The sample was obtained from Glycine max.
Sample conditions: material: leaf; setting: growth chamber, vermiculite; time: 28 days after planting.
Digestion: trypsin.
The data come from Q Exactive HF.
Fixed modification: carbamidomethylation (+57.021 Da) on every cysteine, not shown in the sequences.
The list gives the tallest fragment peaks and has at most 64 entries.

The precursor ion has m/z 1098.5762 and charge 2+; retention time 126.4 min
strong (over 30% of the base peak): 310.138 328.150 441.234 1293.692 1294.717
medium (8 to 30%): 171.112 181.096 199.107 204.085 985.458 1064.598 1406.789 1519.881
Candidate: SDFPTELITQTTFIDAAVVK, low
Peak labels:
1064.598  y_10+
1293.692  y_12+
1406.789  y_13+
1519.881  y_14+
310.138  internal-PTE-H2O
328.150  internal-PTE
441.234  internal-PTEL